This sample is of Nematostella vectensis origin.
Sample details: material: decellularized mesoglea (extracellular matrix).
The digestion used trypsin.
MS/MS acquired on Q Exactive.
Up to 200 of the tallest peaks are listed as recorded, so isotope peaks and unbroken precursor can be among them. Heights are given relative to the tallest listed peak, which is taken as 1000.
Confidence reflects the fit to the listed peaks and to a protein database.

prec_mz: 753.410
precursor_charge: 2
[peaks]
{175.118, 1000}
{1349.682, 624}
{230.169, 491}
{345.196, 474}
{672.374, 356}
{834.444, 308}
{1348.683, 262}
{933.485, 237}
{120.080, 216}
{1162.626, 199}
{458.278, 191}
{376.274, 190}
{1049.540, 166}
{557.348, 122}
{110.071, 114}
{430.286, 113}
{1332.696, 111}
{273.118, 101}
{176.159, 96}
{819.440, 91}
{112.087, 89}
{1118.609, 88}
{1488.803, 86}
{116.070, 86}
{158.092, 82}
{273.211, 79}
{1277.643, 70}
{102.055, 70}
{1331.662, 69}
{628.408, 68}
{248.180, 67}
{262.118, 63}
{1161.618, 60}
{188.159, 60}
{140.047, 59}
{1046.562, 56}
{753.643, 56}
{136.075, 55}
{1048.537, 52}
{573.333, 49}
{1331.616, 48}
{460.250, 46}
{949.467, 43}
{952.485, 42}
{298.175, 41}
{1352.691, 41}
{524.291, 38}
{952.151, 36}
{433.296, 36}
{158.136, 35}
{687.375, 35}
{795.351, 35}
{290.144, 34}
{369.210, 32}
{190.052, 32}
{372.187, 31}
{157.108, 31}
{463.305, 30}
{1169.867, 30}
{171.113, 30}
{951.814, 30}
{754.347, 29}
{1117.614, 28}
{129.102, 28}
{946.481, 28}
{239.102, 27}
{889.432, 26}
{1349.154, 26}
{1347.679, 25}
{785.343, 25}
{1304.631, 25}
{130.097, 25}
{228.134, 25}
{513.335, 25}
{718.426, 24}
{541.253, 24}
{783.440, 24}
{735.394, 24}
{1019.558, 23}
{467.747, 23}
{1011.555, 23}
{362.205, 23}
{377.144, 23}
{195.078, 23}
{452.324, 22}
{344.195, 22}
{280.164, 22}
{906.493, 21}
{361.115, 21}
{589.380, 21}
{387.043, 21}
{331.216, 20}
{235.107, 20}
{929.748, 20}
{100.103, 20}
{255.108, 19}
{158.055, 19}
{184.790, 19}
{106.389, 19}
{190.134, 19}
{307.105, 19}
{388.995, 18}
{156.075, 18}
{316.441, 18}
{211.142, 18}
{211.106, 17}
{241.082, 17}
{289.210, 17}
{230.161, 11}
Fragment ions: 175.118 [y1]; 230.169 [tag ion]; 345.196 [b1]; 672.374 [b4]; 834.444 [y7]; 933.485 [b6]; 120.080 [immonium F]; 458.278 [b2]; 557.348 [b3]; 430.286 [a2]; 273.118 [y2-NH3]; 819.440 [b5]; 112.087 [immonium R-NH3]; 158.092 [y1-NH3]; 262.118 [FN internal]; 1161.618 [y10]; 1046.562 [b7]; 1048.537 [y9]; 573.333 [y5]; 460.250 [y4]; 949.467 [y8]; 687.375 [y6]; 290.144 [y2]; 372.187 [y3-NH3]; 157.108 [y1-H2O]; 171.113 [AV internal]; 1117.614 [b8]; 228.134 [NI internal]; 377.144 [DFN internal]; 344.195 [y6^2]
Likeliest peptide: (+229.16)-DIVDFNIAVDR (99%)
Modified residues: a TMT 6/10/11-plex tag on the N-terminus; Calculated monoisotopic mass: 1504.8088 Da; Matched intensity: 52%; Cleavages seen: 10 of 10; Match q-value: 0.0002; Protein: CSD domain-containing protein (NEMVEDRAFT_v1g105520, A7S5I4); Residues: 262-272; Organism: Nematostella vectensis; Measured neutral mass: 1504.805 Da; Order not fixed by the main ion series: none